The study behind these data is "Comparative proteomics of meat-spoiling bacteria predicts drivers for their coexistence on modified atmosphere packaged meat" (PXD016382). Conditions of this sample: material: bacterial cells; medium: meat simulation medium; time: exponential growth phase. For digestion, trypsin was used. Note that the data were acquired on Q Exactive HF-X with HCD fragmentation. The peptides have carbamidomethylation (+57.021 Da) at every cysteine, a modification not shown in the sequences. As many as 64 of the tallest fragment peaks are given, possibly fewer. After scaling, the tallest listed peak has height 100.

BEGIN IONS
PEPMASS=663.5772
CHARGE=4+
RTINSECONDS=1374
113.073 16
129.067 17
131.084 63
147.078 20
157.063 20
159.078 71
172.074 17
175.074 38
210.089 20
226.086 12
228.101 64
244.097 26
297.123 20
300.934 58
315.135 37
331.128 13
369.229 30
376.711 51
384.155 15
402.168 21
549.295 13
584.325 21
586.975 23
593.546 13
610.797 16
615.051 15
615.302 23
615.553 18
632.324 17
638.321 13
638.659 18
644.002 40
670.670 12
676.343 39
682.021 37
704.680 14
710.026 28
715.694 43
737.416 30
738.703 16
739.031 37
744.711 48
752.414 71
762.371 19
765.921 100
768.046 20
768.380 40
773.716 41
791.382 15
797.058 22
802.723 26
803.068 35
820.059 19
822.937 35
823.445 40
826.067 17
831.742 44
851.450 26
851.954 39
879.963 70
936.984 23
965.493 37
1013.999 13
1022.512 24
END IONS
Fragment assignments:
369.229  y3 +PPR
584.325  y5 +TN
752.414  y7 +PA
376.711  y7^2+
737.416  y14^2+
765.921  y15^2+ +G
822.937  y16^2+ +N
851.450  y17^2+ +G
879.963  y18^2+ +G
586.975  y18^3+
936.984  y19^2+ +N
965.493  y20^2+ +G
644.002  y20^3+
1022.512  y21^2+ +N
682.021  y21^3+
715.694  y22^3+ +T
744.711  y23^3+ +S
773.716  y24^3+ +S
802.723  y25^3+ +S
831.742  y26^3+ +S
159.078  b2 +AS
638.321  y6-17
1013.999  y21-17^2+
228.101  b3-18
315.135  b4-18
402.168  b5-18
131.084  a2
147.078  int. SS-28
157.063  int. SS-18
172.074  int. NG
175.074  int. SS
823.445  y16^2+ 13C
851.954  y17^2+ 13C
Candidates, best first: {"ASSSSSTNGNGGNGGGRPPKEPATNPPR": "very strong"}
Molecular formula: C105H171N39O42
Bond coverage: 16 of 27
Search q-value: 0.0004
Source protein: Serine protease (CKN69_02795, A0A2R8A4C0)
Protein positions: 53-80
Neutral mass: 2650.280 Da